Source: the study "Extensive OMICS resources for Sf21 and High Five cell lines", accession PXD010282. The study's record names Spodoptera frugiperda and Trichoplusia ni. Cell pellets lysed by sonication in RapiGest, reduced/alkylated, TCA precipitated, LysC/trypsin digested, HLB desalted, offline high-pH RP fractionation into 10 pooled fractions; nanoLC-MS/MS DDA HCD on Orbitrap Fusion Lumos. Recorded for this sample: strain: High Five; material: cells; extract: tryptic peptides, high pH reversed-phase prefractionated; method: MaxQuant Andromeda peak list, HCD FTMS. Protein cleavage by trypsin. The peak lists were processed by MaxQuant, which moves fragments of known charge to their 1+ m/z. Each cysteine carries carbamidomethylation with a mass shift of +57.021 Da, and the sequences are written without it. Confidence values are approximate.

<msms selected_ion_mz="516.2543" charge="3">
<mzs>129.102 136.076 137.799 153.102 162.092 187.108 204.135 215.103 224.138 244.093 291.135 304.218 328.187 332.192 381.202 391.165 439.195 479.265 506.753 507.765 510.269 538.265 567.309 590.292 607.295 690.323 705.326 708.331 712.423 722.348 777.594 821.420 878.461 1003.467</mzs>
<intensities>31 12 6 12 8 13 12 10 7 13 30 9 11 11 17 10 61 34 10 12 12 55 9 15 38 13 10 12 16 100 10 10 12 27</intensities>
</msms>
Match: HSVDVSTVDQFQGK (confident, 99%)
Mods: none; Calculated mass: 1545.7423 Da; Bonds covered: 7 of 13; Residues whose order the peaks leave open: H1-D4, S6-T7, D9-Q10, G13-K14
Ion assignments:
204.135,y2
332.192,y3
479.265,y4
722.348,y6
821.420,y7
439.195,b4
538.265,b5
129.102,y1-H2O
187.108,y2-NH3
590.292,y5-NH3
705.326,y6-NH3
708.331,b7-H2O
510.269,a5
215.103,internal-VD
244.093,internal-DQ
391.165,internal-DQF